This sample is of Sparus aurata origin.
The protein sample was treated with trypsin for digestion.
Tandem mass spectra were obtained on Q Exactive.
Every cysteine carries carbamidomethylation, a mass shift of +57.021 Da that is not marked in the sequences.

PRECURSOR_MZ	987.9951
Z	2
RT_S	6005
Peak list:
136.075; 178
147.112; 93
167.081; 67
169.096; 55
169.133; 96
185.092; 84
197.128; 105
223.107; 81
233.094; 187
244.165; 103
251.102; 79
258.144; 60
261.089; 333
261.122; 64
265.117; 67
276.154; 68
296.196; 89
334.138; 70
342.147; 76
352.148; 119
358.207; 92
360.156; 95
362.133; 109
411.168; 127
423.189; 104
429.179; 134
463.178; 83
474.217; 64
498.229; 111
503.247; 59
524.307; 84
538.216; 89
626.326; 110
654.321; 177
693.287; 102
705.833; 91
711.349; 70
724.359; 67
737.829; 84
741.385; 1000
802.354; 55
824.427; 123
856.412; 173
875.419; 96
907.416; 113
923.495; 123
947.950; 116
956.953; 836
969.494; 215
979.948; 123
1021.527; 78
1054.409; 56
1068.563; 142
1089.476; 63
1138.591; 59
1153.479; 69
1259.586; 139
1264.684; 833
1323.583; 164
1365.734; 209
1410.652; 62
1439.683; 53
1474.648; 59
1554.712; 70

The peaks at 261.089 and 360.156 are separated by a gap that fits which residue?
Here the gap is 99.067, a match for valine (V) with its residue mass of 99.068.

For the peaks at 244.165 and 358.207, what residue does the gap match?
Subtraction gives 114.042, which matches the residue mass of asparagine (N) (114.043).

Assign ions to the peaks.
{"Y immonium": 136.08, "y1": 147.11, "int(PV-CO)": 169.13, "int(PV)": 197.13, "int(SY-CO)": 223.11, "a2": 233.09, "y2": 244.17, "int(SY)": 251.10, "b2": 261.09, "int(YT)": 265.12, "int(PVV)": 296.20, "int(SYT-H2O)": 334.14, "b3-H2O": 342.15, "int(SYT)": 352.15, "y3": 358.21, "b3": 360.16, "b4-H2O": 429.18, "int(PNTAN)": 498.23, "int(PVVLD)": 524.31, "y6-H2O": 626.33, "b6-H2O": 693.29, "y7-NH3": 724.36, "y7": 741.39, "y8": 856.41, "b8": 907.42, "y9": 969.49, "y10": 1068.56, "y12": 1264.68, "y13": 1365.73}

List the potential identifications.
EMVSYTPVVLDPNTANPK, probability 99%
Looks chimeric with: YPIEHGIITNWDDM[Oxidation]EK (2+), giving b2 261.12, y2 276.15, y3 423.19, b4 503.25, y4 538.22, b8 923.50, y8 1054.41, b10 1138.59, b12 1439.68, y12 1474.65, b13 1554.71